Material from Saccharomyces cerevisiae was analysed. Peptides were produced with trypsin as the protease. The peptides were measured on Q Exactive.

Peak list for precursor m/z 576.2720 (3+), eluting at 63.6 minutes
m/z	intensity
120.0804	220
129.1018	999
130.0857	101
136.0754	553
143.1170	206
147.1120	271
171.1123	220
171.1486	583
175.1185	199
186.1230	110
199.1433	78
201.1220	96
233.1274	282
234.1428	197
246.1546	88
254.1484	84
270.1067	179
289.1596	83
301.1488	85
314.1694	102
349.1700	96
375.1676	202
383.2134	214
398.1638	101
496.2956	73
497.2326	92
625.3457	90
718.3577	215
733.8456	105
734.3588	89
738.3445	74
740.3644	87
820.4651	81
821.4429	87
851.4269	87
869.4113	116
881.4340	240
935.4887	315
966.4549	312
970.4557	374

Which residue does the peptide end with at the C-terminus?
It is arginine (R).

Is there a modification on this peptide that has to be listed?
No modifications to list.

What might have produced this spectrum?
* YPPGDQVTEDELHAR (0.99)

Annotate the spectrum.
136.0754,imm(Y)
175.1185,y1
233.1274,a2
246.1546,y2
270.1067,internal PGD
383.2134,y3
398.1638,internal PGDQ
496.2956,y4
497.2326,internal PGDQV
625.3457,y5
733.8456,y13²⁺
740.3644,y6
869.4113,y7
970.4557,y8

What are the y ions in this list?
y1, y2, y3, y4, y5, y6, y7, y8 and y13.

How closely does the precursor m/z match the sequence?
m/z calculated: 576.2726. Resulting error: -1.0 ppm.